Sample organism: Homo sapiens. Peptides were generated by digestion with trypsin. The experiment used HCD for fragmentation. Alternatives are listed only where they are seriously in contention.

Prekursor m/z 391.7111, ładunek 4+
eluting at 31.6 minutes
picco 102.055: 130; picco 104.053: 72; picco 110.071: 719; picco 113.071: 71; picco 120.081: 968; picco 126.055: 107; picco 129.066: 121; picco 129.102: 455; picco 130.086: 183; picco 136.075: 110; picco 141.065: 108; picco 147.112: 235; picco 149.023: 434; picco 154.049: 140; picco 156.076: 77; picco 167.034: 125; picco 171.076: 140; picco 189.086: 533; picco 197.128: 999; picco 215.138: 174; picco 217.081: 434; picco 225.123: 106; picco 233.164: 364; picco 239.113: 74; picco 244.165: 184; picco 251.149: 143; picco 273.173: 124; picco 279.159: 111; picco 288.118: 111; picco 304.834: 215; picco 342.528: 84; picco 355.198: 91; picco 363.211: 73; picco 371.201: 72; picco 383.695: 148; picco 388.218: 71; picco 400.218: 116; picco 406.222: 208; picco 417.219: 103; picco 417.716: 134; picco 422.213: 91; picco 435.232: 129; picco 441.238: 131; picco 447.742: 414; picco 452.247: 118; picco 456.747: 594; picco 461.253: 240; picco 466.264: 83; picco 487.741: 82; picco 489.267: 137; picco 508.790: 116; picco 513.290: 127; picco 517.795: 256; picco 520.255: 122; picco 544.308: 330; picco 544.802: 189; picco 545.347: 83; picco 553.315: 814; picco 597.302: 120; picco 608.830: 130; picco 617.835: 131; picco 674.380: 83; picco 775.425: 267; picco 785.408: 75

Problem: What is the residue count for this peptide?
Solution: Number of residues: 14.

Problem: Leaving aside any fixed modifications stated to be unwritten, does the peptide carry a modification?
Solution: None.

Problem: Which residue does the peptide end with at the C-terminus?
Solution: It is lysine (K).

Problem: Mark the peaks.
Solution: 102.055 a1 | 110.071 H immonium | 129.102 y1-H2O | 130.086 y1-NH3 | 147.112 y1 | 215.138 a2 | 225.123 b2-H2O | 288.118 internal SEA | 371.201 y3 | 441.238 y12+++ | 452.247 y8-H2O++ | 461.253 y8++ | 508.790 y9-H2O++ | 517.795 y9++ | 544.308 y10-H2O++ | 544.802 y10-NH3++ | 553.315 y10++ | 608.830 y11-H2O++ | 617.835 y11++

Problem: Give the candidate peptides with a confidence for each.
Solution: ELSEALTRHGVSHK (99%)